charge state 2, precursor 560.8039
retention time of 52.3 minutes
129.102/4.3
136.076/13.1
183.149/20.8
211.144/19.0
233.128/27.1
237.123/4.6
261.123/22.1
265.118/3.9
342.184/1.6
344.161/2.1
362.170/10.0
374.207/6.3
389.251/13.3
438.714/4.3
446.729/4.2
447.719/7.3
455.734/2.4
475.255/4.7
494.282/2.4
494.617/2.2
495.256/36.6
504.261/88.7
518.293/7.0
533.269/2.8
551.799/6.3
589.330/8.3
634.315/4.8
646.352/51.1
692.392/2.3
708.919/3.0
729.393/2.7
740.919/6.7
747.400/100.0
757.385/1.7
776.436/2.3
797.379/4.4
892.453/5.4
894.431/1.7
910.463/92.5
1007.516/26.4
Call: LPYTGAETRI
Estimated confidence: 0.99
Modifications: none
Theoretical neutral mass: 1119.5924 Da
Precursor mass error: +0.7 ppm
Intensity explained: 92%
Bond coverage: 8 of 9
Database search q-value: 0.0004
Protein match: Lysyl oxidase homolog 3 (LOXL3, P58215)
Position in protein: 408-417
Species: Homo sapiens
Observed mass: 1119.593 Da
Order not fixed by the main ion series: T8-R9
Fragment annotation: 136.076 immonium Y, 183.149 a2, 211.144 b2, 233.128 int. PY-CO, 237.123 int. YT-CO, 261.123 int. PY, 265.118 int. YT, 344.161 int. PYT-H2O, 362.170 int. PYT, 374.207 b3, 389.251 y3, 446.729 y8-H2O^2, 455.734 y8^2, 475.255 b4, 495.256 b9^2, 504.261 y9^2, 518.293 y4, 551.799 precursor-H2O^2, 589.330 y5, 646.352 y6, 729.393 y7-H2O, 747.400 y7, 892.453 y8-H2O, 910.463 y8, 1007.516 y9

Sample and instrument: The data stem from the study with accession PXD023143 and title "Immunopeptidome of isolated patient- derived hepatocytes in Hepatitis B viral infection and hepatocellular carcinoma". Taxon: Homo sapiens. Recorded for this sample: extract: HLA-I bound peptides (immunoprecipitation). Protease: none. Spectra from Orbitrap Fusion Lumos, fragmentation method HCD.